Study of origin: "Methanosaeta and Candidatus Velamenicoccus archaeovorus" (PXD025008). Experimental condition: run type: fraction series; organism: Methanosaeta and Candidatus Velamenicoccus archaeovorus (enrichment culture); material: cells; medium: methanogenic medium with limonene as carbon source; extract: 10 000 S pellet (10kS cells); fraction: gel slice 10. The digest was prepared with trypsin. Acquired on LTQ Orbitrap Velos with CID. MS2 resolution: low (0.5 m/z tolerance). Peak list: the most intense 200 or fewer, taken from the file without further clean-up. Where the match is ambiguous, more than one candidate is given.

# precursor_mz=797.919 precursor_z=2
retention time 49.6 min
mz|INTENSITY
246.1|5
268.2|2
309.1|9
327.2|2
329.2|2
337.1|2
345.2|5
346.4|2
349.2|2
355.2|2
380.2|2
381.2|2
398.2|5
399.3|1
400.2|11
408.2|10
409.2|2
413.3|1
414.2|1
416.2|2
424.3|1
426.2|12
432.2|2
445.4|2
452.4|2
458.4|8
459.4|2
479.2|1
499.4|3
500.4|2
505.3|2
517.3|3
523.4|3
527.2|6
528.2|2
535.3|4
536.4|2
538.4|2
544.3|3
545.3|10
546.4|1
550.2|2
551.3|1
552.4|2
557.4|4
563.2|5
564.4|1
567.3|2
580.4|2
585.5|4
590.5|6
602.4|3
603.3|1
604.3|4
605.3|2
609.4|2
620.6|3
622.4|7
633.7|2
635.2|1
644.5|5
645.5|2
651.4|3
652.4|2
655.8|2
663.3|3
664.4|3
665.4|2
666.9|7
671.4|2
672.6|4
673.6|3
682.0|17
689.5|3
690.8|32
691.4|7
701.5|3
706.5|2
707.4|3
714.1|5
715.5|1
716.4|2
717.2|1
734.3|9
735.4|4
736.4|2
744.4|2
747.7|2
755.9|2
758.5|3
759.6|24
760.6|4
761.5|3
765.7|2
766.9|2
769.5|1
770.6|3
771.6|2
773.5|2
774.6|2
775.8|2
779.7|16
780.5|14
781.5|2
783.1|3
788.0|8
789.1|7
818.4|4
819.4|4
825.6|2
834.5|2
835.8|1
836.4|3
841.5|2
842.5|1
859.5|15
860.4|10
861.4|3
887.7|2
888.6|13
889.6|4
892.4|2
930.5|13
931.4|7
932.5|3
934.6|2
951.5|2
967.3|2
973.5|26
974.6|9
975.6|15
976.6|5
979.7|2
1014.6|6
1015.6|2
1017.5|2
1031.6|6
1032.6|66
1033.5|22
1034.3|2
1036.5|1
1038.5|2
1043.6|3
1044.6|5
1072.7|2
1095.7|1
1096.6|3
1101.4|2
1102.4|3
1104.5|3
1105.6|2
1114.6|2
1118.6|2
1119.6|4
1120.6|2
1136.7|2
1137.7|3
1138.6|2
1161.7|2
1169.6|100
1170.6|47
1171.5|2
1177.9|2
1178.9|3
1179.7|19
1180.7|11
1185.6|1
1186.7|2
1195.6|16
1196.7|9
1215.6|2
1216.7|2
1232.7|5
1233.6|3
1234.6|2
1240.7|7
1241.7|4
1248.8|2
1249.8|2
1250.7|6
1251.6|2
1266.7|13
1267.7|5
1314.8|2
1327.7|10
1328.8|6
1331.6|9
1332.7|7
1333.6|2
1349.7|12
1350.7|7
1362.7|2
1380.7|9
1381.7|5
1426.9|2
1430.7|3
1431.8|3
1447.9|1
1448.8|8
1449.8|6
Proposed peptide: TINSFGSEN(deam)SVLVVK
ID confidence: high
Modified residues: deamidation on N9; Molecular formula: C70H115N17O25; Explained intensity: 38%; Bond coverage: 13 of 14; Neutral mass: 1593.823 Da
Peak labels:
- 1032.6: y_10
- 690.8: y_13 2+
- 759.6: y_7
- 1033.5: y_10 isotope
- 1179.7: y_11
- 682.0: y_13-H2O 2+
- 975.6: y_9
- 888.6: y_8
- 1266.7: y_12
- 1349.7: b_13
- 1180.7: y_11 isotope
- 545.3: b_5-H2O
- 1380.7: y_13
- 1331.6: b_13-H2O
- 458.4: y_4
- 1448.8: b_14
- 1350.7: b_13 isotope
- 1449.8: b_14 isotope
- 1014.6: y_10-H2O
- 1250.7: b_12
- 1232.7: b_12-H2O
- 644.5: y_6
- 398.2: b_4-H2O
- 1381.7: y_13 isotope
- 345.2: y_3
- 563.2: b_5
- 1267.7: y_12 isotope
- 246.1: y_2
- 976.6: y_9 isotope
- 760.6: y_7 isotope
- 557.4: y_5
- 818.4: b_8-H2O
- 889.6: y_8 isotope
- 1119.6: b_11-H2O
- 535.3: a_5
- 836.4: b_8
- 1430.7: b_14-H2O
- 707.4: b_7
- 602.4: b_6-H2O
- 1251.6: b_12 isotope
- 1038.5: b_10
- 329.2: b_3
- 416.2: b_4
- 951.5: b_9
- 1120.6: b_11-H2O isotope
- 1015.6: y_10-H2O isotope
- 645.5: y_6 isotope
- 459.4: y_4 isotope
- 564.4: b_5 isotope